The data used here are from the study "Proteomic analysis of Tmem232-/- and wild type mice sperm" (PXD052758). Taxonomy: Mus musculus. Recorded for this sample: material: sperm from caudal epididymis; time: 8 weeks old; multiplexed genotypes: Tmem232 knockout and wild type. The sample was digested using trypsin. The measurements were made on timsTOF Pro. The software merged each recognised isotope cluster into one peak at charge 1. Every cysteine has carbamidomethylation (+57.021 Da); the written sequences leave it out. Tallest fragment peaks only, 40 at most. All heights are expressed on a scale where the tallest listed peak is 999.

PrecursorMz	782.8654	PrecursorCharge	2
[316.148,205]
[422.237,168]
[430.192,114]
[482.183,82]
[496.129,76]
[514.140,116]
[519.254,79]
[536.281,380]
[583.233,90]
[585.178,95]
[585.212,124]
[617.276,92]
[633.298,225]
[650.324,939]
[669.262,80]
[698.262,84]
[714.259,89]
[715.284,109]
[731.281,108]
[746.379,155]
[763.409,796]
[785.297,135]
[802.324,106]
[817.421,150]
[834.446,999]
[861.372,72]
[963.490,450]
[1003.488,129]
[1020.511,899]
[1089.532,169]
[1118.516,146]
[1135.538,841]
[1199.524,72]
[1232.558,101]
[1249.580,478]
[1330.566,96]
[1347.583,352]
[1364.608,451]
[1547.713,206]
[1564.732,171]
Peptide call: SLDNN[+0.9840]GEALNNFQK (99%)
Modified residues: deamidation on N5 | Molecular formula: C65H101N19O26 | Monoisotopic mass: 1563.7165 Da | Precursor mass error: -0.2 ppm | Source protein: Epididymal-specific lipocalin-5 (Lcn5, A2AJB7) | Location: 149-162 | Protein's organism: Mus musculus | Order taken from the database: S1-L2, F12-K14
Labelled peaks: 834.446 = y7; 650.324 = y5; 1020.511 = y9; 1135.538 = y10; 763.409 = y6; 1249.580 = y11; 1364.608 = y12; 963.490 = y8; 536.281 = y4; 1347.583 = y12-17; 633.298 = y5-17; 316.148 = b3; 422.237 = y3; 746.379 = y6-17; 817.421 = y7-17; 1118.516 = y10-17; 785.297 = b8-17; 1003.488 = y9-17; 585.212 = b6-17; 430.192 = b4; 731.281 = b7; 802.324 = b8; 1232.558 = y11-17; 714.259 = b7-17; 519.254 = y4-17